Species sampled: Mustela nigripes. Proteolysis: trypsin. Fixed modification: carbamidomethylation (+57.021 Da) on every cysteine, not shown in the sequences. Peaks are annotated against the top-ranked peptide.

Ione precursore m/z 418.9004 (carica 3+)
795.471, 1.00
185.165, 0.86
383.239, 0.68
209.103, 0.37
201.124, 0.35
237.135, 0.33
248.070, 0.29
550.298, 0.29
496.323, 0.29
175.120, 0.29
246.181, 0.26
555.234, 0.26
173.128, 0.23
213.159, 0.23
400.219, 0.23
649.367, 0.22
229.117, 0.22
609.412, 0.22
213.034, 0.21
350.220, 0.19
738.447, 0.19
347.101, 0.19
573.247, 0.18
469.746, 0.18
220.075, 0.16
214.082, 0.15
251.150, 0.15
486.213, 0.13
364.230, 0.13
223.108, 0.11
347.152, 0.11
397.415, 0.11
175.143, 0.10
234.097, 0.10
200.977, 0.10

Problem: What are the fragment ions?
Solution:
int LS-CO 173.13
a(2) 185.17
int LS 201.12
b(2) 213.16
int SC-CO 220.08
int HV 237.14
y(2) 246.18
int SC 248.07
int IH 251.15
int CGE 347.10
int IHV 350.22
y(3) 383.24
y(4) 496.32
y(5) 609.41
y(6) 738.45
y(7) 795.47

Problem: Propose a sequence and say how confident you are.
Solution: VLSCGEIIHVK
Conf.: secure, 99%
Competing matches: n/a